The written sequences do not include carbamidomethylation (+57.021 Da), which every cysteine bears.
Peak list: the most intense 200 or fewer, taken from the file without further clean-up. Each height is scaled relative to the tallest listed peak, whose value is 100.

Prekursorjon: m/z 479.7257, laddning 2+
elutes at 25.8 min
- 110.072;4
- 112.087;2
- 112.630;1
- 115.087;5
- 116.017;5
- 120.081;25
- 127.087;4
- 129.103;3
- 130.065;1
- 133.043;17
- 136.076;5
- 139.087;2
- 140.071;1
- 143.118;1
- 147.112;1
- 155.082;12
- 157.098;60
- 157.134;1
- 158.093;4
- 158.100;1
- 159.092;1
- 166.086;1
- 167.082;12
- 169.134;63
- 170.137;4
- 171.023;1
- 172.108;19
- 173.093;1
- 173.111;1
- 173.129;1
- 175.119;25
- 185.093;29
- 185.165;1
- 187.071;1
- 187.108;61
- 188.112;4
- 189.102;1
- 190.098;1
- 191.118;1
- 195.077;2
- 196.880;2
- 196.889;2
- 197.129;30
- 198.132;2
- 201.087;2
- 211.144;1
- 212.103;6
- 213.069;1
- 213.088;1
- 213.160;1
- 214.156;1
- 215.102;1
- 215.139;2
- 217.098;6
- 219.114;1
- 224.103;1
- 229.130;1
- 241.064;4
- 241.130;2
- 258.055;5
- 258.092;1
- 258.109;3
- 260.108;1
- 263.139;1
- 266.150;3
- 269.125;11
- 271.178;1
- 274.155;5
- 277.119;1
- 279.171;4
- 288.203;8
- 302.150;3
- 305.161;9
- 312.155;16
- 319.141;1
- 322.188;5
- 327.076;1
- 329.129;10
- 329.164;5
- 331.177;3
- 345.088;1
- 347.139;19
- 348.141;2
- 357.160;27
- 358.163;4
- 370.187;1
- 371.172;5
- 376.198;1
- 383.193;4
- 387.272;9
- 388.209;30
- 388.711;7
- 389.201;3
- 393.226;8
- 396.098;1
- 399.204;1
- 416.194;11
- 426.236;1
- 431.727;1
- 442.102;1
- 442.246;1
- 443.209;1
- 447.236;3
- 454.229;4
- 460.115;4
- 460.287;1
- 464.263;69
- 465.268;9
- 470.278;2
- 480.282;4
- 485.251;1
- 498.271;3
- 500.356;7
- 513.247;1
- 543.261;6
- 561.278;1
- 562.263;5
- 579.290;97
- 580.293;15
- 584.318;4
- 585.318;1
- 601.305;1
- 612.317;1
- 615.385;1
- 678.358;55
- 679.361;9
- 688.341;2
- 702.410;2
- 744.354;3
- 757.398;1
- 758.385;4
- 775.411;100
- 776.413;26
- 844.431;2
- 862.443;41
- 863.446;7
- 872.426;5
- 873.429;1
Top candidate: GGPGFPVCPA (75%)
Precursor neutral mass: 957.437 Da
Fragment assignments: 187.11 [y2 +PA]; 347.14 [y3 +C]; 543.26 [y5 +PV]; 212.10 [b3 +GGP]; 269.13 [b4 +G]; 416.19 [b5 +F]; 513.25 [b6 +P]; 612.32 [b7 +V]; 329.13 [y3-H2O]; 241.13 [a4]; 485.25 [a6]; 584.32 [a7]; 120.08 [imm F]; 133.04 [imm C(cam)]; 188.11 [y2 isotope]; 348.14 [y3 isotope]; 585.32 [a7 isotope]

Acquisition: Sample organism: Homo sapiens. Digested with trypsin. Note that the instrument was Q Exactive HF.